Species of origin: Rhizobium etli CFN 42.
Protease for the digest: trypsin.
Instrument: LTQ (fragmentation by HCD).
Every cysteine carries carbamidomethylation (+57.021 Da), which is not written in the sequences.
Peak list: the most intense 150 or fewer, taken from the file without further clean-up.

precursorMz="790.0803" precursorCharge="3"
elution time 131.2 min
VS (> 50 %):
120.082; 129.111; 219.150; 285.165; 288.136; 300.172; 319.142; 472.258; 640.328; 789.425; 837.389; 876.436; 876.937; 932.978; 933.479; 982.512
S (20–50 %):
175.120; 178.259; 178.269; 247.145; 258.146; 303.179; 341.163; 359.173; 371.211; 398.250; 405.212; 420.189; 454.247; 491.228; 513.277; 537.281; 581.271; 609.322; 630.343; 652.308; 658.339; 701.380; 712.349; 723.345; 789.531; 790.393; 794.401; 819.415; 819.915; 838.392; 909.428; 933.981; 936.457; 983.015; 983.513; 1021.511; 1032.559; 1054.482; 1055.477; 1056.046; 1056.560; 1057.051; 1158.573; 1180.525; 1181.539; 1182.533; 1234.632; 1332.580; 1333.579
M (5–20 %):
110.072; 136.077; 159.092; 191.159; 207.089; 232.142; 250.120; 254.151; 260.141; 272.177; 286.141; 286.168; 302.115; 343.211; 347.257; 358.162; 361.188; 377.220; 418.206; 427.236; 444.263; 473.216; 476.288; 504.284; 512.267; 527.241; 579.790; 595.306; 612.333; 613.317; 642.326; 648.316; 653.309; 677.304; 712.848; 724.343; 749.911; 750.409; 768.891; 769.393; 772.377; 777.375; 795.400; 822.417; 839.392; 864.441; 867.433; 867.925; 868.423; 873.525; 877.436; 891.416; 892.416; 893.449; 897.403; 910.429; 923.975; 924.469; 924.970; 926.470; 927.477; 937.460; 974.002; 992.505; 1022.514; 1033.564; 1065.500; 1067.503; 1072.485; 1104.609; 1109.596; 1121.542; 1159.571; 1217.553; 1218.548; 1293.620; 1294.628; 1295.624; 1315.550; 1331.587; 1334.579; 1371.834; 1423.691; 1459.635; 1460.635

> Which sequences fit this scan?
SGIFVLNTLGAHHQAVADAFSGR, probability 99%

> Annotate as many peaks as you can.
| m/z | ion |
|---|---|
| 110.072 | immonium H |
| 120.082 | immonium F |
| 175.120 | y1 |
| 232.142 | y2 |
| 258.146 | b3 |
| 260.141 | y5-H2O²⁺ |
| 286.141 | internal VAD |
| 377.220 | a4 |
| 405.212 | b4 |
| 476.288 | a5 |
| 504.284 | b5 |
| 537.281 | y5 |
| 579.790 | y11²⁺ |
| 648.316 | y12²⁺ |
| 652.308 | y6 |
| 653.309 | y6 M+1 |
| 712.349 | y14²⁺ |
| 712.848 | y14²⁺ M+1 |
| 723.345 | y7 |
| 724.343 | y7 M+1 |
| 768.891 | y15²⁺ |
| 769.393 | y15²⁺ M+1 |
| 819.415 | y16²⁺ |
| 819.915 | y16²⁺ M+1 |
| 822.417 | y8 |
| 867.433 | y17-H2O²⁺ |
| 867.925 | y17-NH3²⁺ |
| 868.423 | y17-NH3²⁺ M+1 |
| 876.436 | y17²⁺ |
| 876.937 | y17²⁺ M+1 |
| 877.436 | y17²⁺ M+2 |
| 893.449 | y9 |
| 923.975 | y18-H2O²⁺ |
| 924.469 | y18-NH3²⁺ |
| 924.970 | y18-NH3²⁺ M+1 |
| 932.978 | y18²⁺ |
| 933.479 | y18²⁺ M+1 |
| 933.981 | y18²⁺ M+2 |
| 974.002 | y19-NH3²⁺ |
| 982.512 | y19²⁺ |
| 983.015 | y19²⁺ M+1 |
| 983.513 | y19²⁺ M+2 |
| 1021.511 | y10 |
| 1022.514 | y10 M+1 |
| 1056.046 | y20²⁺ |
| 1158.573 | y11 |
| 1159.571 | y11 M+1 |
| 1295.624 | y12 |
| 1423.691 | y14 |